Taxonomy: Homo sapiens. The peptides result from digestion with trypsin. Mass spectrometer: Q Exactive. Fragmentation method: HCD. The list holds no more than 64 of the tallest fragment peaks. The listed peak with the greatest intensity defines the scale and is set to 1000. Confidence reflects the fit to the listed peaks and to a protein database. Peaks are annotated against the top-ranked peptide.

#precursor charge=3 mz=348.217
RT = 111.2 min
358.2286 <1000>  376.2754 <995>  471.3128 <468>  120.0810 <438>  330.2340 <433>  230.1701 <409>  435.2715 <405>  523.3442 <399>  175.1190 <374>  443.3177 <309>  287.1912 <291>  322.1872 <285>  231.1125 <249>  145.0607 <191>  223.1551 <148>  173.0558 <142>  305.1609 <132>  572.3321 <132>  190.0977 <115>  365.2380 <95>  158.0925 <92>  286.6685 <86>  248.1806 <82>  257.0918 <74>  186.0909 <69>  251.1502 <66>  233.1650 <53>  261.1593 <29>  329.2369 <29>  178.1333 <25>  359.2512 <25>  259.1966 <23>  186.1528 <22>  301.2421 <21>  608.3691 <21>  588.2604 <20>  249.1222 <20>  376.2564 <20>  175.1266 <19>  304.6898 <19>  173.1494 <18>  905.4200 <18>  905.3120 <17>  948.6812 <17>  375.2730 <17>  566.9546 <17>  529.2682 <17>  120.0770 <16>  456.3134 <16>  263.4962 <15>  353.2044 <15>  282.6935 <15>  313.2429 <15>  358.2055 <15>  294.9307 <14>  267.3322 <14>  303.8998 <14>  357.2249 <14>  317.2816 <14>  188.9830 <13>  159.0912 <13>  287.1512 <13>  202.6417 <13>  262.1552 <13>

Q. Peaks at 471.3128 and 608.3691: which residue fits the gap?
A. A gap of 137.0563 fits histidine (H), residue mass 137.0589.

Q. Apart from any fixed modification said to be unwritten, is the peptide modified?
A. Yes, it is modified: a TMT 6/10/11-plex tag on the N-terminus.

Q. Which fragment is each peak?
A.
175.12: y1 +R
322.19: y2 +F
435.27: y3 +I
572.33: y4 +H
286.67: y4^2
287.19: b1 +[TMT6plex]-G
358.23: b2 +A
471.31: b3 +I
608.37: b4 +H
304.69: b4^2
158.09: y1-NH3
305.16: y2-NH3
259.20: a1
330.23: a2
443.32: a3
223.16: internal-IH-CO
233.17: internal-IF-CO
251.15: internal-IH
261.16: internal-IF
120.08: imm(F)
230.17: tag ion

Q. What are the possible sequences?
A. [TMT6plex]-GAIHIFR, probability 99%